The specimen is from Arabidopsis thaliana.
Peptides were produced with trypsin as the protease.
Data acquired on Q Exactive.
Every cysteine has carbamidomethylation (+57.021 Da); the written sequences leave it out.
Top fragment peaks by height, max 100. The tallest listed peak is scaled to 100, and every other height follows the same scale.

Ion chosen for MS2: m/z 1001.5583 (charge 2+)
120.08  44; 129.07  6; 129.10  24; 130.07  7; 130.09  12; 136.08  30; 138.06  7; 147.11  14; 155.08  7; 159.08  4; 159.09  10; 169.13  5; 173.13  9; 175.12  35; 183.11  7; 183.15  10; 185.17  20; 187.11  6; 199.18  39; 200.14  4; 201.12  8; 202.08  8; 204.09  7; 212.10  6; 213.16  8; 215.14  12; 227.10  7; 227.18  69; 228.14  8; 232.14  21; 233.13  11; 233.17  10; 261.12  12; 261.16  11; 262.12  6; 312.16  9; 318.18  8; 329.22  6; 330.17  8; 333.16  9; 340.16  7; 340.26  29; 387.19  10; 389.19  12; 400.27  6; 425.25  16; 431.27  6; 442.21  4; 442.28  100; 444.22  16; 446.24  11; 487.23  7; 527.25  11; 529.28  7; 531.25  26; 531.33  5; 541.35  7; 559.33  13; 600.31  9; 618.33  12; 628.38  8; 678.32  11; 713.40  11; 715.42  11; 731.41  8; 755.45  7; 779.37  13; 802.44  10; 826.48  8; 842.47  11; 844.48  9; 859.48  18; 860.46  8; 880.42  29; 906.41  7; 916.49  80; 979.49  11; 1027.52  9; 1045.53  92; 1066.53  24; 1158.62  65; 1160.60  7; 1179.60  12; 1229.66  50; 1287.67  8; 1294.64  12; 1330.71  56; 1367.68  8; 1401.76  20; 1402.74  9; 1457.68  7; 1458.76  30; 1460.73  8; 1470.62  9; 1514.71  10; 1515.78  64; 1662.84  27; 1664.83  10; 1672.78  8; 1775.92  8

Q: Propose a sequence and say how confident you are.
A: LILFGGATAIEGGSSSVPGIR (confidence 99%)

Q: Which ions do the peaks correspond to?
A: imm F at 120.08, GA internal at 129.07, PG internal at 155.08, y1 at 175.12, SV internal at 187.11, a2 at 199.18, GGS internal at 202.08, b2 at 227.18, LF-CO internal at 233.17, LF internal at 261.16, FGG internal at 262.12, LFG internal at 318.18, FGGA internal at 333.16, b3 at 340.26, y4-NH3 at 425.25, y4 at 442.28, y5 at 541.35, y6 at 628.38, y7 at 715.42, b8-H2O at 755.45, y8 at 802.44, b9-H2O at 826.48, b9 at 844.48, y9 at 859.48, y10 at 916.49, y11-H2O at 1027.52, y11 at 1045.53, y12 at 1158.62, y13 at 1229.66, y14 at 1330.71, y15 at 1401.76, y16 at 1458.76, y17 at 1515.78, y18 at 1662.84, y19 at 1775.92

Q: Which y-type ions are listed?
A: y1, y4, y5, y6, y7, y8, y9, y10, y11, y12, y13, y14, y15, y16, y17, y18 and y19.